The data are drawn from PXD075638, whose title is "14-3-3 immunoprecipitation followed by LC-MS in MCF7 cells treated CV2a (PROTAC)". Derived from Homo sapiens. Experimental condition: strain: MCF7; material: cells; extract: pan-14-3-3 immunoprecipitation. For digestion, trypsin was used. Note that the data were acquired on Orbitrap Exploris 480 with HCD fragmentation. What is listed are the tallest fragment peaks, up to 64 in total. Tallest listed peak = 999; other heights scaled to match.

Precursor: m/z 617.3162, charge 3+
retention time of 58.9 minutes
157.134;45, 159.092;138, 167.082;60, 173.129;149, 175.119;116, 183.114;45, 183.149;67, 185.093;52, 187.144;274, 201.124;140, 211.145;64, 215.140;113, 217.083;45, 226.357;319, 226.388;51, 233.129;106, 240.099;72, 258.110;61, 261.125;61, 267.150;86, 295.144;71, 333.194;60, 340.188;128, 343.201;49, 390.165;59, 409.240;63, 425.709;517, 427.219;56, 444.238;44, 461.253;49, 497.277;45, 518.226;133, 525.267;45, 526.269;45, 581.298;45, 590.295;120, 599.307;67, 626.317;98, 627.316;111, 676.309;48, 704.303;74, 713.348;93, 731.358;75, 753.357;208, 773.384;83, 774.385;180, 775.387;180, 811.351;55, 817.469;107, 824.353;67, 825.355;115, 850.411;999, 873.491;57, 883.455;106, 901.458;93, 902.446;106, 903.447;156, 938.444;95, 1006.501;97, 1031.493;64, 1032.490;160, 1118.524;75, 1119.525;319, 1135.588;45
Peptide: TIQTAESLGVPYEQWK
Confidence: confident, 99%
Chemical formula: C84H128N20O27 | Calculated monoisotopic mass: 1848.9258 Da | Precursor mass error: +0.5 ppm | Share of listed intensity explained: 55% | Source protein: 6-phosphofructo-2-kinase/fructose-2,6-bisphosphatase 2 (PFKFB2, O60825) | Protein positions: 307-322 | Taxon: Homo sapiens | Residues whose order the peaks leave open: T1-I2, T4-S7, W15-K16
Peak labels: y2 = 333.194; y3 = 461.253; y4 = 590.295; y5 = 753.357; y6 = 850.411; y6(2+) = 425.709; y8 = 1006.501; b2 = 215.140; b3 = 343.201; b7 = 731.358; b9 = 901.458; b4-NH3 = 427.219; b5-H2O = 497.277; b6-H2O = 626.317; b7-H2O = 713.348; b9-H2O = 883.455; a2 = 187.144; SL-CO internal = 173.129; SL-H2O internal = 183.114; SL internal = 201.124; ES internal = 217.083; PY-CO internal = 233.129; EQ-H2O internal = 240.099; EQ internal = 258.110; PY internal = 261.125; PYE internal = 390.165; PYEQ internal = 518.226; PYEQW internal = 704.303; imm W = 159.092